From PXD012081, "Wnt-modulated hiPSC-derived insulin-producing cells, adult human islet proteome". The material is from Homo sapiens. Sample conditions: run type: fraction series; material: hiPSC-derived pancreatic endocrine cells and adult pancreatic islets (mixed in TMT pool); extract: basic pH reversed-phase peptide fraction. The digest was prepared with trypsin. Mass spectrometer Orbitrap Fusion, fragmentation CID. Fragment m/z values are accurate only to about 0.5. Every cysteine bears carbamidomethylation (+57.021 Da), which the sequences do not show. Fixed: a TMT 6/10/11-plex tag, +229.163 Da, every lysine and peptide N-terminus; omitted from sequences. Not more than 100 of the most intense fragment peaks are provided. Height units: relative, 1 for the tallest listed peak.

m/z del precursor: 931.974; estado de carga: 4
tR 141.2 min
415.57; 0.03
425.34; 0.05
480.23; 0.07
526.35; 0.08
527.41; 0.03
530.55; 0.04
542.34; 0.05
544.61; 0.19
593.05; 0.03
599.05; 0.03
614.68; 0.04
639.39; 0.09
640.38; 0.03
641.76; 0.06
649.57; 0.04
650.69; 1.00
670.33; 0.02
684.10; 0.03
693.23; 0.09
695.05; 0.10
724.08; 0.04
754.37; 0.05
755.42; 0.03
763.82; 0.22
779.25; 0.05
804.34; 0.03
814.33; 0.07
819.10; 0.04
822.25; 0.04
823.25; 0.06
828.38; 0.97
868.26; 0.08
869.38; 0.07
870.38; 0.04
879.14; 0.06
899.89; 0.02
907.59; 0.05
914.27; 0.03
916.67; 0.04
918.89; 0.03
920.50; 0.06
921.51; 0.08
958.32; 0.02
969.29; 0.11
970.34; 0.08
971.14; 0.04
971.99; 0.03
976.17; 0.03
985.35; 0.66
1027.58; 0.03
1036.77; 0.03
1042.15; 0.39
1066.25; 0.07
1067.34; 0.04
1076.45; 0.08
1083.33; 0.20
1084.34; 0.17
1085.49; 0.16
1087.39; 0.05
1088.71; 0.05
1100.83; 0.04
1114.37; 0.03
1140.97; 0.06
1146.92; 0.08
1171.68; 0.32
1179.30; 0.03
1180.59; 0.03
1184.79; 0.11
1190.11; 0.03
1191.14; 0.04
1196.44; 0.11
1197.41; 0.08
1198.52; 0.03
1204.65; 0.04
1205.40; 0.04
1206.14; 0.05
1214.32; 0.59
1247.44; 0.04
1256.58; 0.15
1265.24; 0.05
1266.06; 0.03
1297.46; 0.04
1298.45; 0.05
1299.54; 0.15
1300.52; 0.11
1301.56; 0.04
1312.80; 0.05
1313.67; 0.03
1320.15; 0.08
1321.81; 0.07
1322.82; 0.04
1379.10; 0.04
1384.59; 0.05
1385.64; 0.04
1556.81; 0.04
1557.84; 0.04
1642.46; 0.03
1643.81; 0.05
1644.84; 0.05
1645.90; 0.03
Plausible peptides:
1. IKEEEPDPEEWQLSGDSTLNTNDLTHLR | almost certain
Monoisotopic mass: 3723.8634 Da
Intensity explained: 59%
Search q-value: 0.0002
From protein: Transcription factor Sp3 (SP3, Q02447)
Position in protein: 550-577
Measured neutral mass: 3723.867 Da
Residues whose order the peaks leave open: I1-E4, P6-D7, P8-E9, W11-Q12, S14-D16, T25-R28
Assignments: 526.35 (y(4)); 527.41 (y(4) 13C); 544.61 (b(5)++); 639.39 (y(5)); 640.38 (y(5) 13C); 650.69 (b(7)++); 693.23 (y(12)++); 754.37 (y(6)); 755.42 (y(6) 13C); 763.82 (b(9)++); 822.25 (y(15)++); 828.38 (b(10)++); 868.26 (y(7)); 958.32 (b(4)); 969.29 (y(8)); 970.34 (y(8) 13C); 985.35 (b(12)++); 1076.45 (b(14)-NH3++ or b(14)-H2O++); 1083.33 (y(9)); 1084.34 (y(9) 13C); 1087.39 (b(5)); 1196.44 (y(10)); 1197.41 (y(10) 13C); 1214.32 (b(17)++); 1256.58 (b(18)-NH3++ or b(18)-H2O++); 1297.46 (y(11)); 1299.54 (b(7)); 1300.52 (b(7) 13C); 1384.59 (y(12)); 1385.64 (y(12) 13C)